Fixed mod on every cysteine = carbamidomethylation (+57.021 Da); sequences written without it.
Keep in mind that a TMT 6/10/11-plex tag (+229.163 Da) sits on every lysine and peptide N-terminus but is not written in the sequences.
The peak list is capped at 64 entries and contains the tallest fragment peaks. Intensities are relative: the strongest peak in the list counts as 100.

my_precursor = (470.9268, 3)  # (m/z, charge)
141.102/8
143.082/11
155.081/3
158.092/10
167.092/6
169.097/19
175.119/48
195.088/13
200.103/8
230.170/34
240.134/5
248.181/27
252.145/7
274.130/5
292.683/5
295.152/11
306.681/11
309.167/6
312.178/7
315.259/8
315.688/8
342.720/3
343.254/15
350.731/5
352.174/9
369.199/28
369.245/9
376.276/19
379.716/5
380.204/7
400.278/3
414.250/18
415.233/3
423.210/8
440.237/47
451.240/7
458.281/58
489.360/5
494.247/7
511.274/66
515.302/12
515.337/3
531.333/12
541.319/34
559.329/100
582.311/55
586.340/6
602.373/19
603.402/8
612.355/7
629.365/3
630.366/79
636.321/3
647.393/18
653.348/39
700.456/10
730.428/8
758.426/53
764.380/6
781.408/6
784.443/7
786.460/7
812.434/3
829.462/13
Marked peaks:
y1: 175.119
y2: 312.178
y3: 369.199
y4: 440.237
y5: 511.274
y6: 582.311
y7: 653.348
y8: 781.408
b1: 343.254
b2: 458.281
b3: 559.329
b4: 630.366
b5: 758.426
b6: 829.462
y1-NH3: 158.092
y2-NH3: 295.152
y3-NH3: 352.174
y4-NH3: 423.210
y5-NH3: 494.247
y7-NH3: 636.321
y8-NH3: 764.380
b3-H2O: 541.319
b4-H2O: 612.355
b6-NH3: 812.434
a1: 315.259
a3: 531.333
a4: 602.373
a5: 730.428
int(AA): 143.082
int(GH-CO): 167.092
int(GH): 195.088
int(AQ): 200.103
tag ion: 230.170
Putative peptide: LDTAQAAAAGHR
Reliability: very high
Other contenders: none found
PTMs: only the fixed ones; Calculated mass: 1409.7578 Da; Error: +0.5 ppm; Explained intensity: 76%; Cleavages seen: 11 of 11; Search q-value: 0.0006; Taxon: Homo sapiens; Order not fixed by the main ion series: none

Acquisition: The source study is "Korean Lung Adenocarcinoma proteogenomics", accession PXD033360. Sampled organism(s): Homo sapiens. Sample conditions: material: lung tissue; clinical group: never-smoker lung adenocarcinoma without EGFR or ALK alteration; extract: tryptic peptides, high-pH reversed-phase fraction, global proteome; fraction: 10. The peptides result from digestion with trypsin. Acquisition details: instrument Q Exactive, fragmentation HCD.